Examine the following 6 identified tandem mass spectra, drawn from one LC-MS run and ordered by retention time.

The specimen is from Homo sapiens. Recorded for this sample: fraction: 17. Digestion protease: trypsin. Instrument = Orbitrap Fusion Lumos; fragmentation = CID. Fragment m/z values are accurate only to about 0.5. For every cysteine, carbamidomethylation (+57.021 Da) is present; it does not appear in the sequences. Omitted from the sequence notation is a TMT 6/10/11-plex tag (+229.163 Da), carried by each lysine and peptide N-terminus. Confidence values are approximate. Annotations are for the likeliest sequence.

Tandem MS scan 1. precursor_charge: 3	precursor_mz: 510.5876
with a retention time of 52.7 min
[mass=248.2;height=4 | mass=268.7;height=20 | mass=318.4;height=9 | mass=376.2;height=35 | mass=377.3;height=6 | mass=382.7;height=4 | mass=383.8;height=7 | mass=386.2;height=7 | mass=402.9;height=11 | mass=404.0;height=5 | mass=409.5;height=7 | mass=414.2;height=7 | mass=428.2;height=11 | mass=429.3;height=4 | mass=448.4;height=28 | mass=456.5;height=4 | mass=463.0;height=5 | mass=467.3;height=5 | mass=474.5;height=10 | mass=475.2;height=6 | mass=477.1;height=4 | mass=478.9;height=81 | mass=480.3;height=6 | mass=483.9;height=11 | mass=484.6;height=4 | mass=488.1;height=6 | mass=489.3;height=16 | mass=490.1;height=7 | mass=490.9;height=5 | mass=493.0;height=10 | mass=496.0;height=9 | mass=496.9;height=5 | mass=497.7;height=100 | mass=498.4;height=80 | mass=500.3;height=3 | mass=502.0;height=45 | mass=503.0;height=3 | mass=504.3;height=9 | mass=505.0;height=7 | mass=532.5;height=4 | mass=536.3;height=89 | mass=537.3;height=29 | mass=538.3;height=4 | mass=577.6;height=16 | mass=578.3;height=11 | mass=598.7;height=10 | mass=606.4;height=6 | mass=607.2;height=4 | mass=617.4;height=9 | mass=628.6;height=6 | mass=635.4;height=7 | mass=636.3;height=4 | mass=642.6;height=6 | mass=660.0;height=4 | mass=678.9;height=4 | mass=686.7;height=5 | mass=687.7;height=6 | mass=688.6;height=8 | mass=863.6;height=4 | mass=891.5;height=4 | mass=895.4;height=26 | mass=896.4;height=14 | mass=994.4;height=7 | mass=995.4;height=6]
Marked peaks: y2²⁺ at 268.7; y3²⁺ at 318.4; y1 at 376.2; y1 13C at 377.3; y4²⁺ at 382.7; b5²⁺ at 383.8; b6²⁺ at 448.4; b7²⁺ at 497.7; y2 at 536.3; y2 13C at 537.3; b8²⁺ at 577.6; b4 at 606.4; y3-H2O at 617.4; y3 at 635.4; y3 13C at 636.3; b6 at 895.4; b6 13C at 896.4; b7 at 994.4
Putative peptide: DGGFCEVCK (99%)
Calculated mass: 1528.7420 Da; Order taken from the database: D1-F4

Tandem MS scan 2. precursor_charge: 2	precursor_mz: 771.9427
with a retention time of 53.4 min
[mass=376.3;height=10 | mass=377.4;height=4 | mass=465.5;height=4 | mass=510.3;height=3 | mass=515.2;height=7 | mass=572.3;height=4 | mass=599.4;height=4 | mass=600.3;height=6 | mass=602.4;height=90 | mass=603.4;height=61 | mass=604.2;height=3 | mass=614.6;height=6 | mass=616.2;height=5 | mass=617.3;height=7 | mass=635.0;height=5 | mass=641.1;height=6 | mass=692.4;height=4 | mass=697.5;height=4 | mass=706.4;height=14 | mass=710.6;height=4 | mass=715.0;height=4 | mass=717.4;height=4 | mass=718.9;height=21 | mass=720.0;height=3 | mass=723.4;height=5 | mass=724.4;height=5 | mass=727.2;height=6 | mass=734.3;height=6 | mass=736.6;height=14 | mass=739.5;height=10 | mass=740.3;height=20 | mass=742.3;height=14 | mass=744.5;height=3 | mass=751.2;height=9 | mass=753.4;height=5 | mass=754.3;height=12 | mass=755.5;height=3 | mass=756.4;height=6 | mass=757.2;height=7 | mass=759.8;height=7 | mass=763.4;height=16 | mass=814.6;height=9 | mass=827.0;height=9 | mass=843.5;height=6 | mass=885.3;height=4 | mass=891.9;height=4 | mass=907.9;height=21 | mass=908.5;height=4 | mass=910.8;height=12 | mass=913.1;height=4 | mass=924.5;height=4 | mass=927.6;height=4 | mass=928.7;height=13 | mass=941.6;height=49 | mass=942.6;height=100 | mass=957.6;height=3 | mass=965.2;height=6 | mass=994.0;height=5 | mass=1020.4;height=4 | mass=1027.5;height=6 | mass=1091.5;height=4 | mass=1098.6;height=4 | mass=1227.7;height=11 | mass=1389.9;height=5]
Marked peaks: y1 at 376.3; y3 at 602.4; b4 at 616.2; y4 at 717.4; y6 at 927.6; b7 at 941.6; b8-H2O at 1020.4
Putative peptide: SPTTPIDPEK (95%)
Calculated mass: 1541.8707 Da; Order taken from the database: S1-T4, P5-I6, P8-E9

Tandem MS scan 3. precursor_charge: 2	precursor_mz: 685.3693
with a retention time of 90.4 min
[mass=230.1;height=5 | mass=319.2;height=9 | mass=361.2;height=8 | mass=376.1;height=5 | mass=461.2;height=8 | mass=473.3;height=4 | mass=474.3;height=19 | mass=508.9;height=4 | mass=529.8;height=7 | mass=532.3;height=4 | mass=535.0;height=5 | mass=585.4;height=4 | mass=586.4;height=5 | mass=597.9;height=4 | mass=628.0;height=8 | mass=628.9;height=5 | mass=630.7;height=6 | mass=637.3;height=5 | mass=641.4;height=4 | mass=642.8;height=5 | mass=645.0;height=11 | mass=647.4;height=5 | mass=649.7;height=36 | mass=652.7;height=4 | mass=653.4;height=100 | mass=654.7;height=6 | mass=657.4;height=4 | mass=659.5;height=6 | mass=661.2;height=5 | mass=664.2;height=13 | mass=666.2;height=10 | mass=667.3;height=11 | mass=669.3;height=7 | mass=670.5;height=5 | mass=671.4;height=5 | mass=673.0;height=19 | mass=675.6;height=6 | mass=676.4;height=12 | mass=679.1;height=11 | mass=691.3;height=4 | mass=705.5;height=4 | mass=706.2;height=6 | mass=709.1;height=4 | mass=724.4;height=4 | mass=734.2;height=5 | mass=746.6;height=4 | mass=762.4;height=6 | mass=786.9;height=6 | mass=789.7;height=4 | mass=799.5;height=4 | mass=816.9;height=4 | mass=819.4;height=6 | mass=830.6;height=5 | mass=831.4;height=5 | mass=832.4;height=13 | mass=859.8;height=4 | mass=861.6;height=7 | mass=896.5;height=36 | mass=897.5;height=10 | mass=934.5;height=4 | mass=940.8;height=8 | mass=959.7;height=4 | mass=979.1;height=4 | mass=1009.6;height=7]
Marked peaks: y2 or b1 at 361.2; b2 at 474.3; p-H2O²⁺ at 676.4; y6 at 799.5; y7 at 896.5; y7 13C at 897.5
Putative peptide: MLPPPPM[Oxidation]WR (90%)
Calculated mass: 1368.7249 Da; Order taken from the database: M1-L2, P4-R9

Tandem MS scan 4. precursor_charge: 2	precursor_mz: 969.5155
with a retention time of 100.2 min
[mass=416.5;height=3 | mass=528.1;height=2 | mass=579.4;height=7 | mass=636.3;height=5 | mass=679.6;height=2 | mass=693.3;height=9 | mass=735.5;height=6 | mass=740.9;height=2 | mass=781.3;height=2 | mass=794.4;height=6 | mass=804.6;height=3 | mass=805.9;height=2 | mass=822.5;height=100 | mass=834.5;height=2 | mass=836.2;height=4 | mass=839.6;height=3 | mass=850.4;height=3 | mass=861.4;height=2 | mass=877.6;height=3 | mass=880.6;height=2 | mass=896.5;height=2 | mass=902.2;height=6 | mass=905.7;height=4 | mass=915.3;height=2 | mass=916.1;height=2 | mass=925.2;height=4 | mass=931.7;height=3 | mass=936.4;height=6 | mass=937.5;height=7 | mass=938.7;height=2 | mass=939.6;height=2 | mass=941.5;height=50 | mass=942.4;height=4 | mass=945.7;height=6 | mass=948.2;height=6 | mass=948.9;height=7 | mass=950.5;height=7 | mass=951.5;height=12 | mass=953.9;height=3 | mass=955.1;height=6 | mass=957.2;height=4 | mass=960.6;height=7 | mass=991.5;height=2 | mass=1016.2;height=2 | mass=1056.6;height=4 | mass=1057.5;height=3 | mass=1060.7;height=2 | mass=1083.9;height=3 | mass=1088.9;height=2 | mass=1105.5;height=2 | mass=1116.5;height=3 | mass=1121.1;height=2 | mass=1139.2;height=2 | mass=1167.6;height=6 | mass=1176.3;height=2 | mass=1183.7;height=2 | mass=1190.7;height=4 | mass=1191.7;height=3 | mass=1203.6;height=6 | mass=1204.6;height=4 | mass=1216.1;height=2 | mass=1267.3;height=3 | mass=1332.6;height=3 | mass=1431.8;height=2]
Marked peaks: y4 at 735.5; a6 at 834.5; y5 at 850.4; y8 at 1190.7; y8 13C at 1191.7; b9 at 1203.6; b9 13C at 1204.6; b10 at 1332.6; b11 at 1431.8
Putative peptide: SSSQENLLDEVMK (90%)
Calculated mass: 1937.0181 Da; Order taken from the database: S1-E5, N6-L8, M12-K13

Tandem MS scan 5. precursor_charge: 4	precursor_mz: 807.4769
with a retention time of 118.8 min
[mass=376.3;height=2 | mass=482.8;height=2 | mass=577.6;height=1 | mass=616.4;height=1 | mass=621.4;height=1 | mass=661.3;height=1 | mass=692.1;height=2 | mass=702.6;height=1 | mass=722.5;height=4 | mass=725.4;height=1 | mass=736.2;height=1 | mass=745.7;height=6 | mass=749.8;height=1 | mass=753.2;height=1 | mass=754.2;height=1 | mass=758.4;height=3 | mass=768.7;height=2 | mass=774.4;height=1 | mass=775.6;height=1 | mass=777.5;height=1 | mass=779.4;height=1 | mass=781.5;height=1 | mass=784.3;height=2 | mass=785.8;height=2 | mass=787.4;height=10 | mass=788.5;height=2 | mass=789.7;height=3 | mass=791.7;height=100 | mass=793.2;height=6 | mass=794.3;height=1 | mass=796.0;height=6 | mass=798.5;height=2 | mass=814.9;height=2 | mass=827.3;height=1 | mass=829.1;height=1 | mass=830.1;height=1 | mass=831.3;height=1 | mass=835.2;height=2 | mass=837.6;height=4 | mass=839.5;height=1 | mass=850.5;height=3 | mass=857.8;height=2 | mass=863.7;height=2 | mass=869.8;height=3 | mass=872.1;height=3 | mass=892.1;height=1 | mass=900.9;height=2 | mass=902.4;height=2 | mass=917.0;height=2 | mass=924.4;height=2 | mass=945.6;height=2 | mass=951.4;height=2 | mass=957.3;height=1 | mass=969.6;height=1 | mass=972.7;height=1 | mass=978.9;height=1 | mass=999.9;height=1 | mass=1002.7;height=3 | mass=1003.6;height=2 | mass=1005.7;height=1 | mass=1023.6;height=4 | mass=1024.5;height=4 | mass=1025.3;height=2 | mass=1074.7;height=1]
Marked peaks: y1 at 376.3; y5²⁺ at 482.8; y10²⁺ at 745.7; y11²⁺ at 924.4; b7-NH3 at 1023.6
Putative peptide: SYSM[Oxidation]IVNNLLKPISVEGSSKK (90%)
Calculated mass: 3225.8818 Da; Order taken from the database: S1-L10, P12-E16, G17-K20

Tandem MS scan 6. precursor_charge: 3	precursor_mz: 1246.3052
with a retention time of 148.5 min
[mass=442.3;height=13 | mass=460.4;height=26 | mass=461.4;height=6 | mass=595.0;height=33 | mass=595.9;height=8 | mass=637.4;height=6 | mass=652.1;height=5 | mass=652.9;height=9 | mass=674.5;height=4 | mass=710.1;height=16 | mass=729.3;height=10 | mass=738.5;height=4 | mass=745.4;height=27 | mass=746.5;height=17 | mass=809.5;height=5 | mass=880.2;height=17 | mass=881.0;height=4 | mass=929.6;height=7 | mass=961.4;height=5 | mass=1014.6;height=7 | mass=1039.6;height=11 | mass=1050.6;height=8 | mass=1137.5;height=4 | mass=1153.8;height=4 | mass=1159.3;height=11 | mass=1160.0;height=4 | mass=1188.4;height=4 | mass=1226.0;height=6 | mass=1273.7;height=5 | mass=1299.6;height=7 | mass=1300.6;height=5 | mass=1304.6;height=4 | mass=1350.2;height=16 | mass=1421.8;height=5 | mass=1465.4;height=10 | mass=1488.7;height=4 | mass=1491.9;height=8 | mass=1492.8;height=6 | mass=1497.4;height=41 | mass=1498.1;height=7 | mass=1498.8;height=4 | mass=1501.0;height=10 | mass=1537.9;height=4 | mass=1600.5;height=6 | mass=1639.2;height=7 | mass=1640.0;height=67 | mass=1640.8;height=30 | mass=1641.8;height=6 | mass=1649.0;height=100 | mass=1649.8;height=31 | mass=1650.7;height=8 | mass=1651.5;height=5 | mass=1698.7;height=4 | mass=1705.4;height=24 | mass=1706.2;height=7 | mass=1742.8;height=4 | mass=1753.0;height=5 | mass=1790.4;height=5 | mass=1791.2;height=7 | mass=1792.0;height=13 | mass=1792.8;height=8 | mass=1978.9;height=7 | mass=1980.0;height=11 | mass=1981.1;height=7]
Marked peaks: b2 at 442.3; y4 at 460.4; y4 13C at 461.4; y11²⁺ at 595.0; y6 at 674.5; y13²⁺ at 710.1; b5 at 738.5; y7 at 745.4; y7 13C at 746.5; b6 at 809.5; y16²⁺ at 880.2; y17²⁺ at 929.6; y9 at 961.4; b8 at 1039.6; y21²⁺ at 1159.3; b10 at 1273.7; b12 at 1491.9; b12 13C at 1492.8
Putative peptide: VLPAQATEYAFAFIQVPQDDDARTDAVDSVVR (99%)
Calculated mass: 3735.8947 Da; Order taken from the database: V1-L2, P3-Q5, T7-E8, Y9-A10, F13-Q15, P17-D19, A22-R23, T24-D25, V27-D28, S29-R32